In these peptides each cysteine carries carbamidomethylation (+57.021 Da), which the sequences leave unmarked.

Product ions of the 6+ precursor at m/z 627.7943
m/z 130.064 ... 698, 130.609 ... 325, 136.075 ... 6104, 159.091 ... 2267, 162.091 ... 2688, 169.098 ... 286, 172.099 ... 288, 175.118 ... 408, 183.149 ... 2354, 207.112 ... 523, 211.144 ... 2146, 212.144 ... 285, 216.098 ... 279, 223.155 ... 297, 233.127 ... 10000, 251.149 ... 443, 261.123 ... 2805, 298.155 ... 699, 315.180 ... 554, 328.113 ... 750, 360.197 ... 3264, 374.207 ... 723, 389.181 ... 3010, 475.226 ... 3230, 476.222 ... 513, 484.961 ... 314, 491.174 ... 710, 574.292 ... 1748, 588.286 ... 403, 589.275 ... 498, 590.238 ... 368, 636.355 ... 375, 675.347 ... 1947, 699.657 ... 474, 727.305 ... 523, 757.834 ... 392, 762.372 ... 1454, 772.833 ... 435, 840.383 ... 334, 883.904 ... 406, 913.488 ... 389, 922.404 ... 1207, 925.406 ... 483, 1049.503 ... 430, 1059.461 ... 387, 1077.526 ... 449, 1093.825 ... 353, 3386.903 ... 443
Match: (+26)-AYQWKPLYPDDYVHISSKPCDLHCSTVDGQR - tentative
Identified fragments:
y1: 175.12
y3: 360.20
y4: 475.23
y5: 574.29
y6: 675.35
y7: 762.37
y8: 922.40
y9: 1059.46
y13²⁺: 772.83
y18³⁺: 699.66
b2: 261.12
b3: 389.18
b7: 913.49
a2: 233.13
int(PL-CO): 183.15
int(PL): 211.14
int(HI-CO): 223.16
int(HI): 251.15
int(WK): 315.18
int(PDD): 328.11
int(PLY): 374.21
int(YPDD): 491.17
int(PDDYVH): 727.31
imm(Y): 136.08
imm(W): 159.09

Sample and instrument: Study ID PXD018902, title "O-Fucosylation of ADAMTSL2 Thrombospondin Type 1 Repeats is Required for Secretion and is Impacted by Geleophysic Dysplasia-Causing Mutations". The sample was prepared from Mus musculus. Sample details: strain: HEK293T (expression host); material: purified recombinant ADAMTSL2-Myc-6xHis protein. Peptides were produced with trypsin as the protease. Measured on Q Exactive (HCD).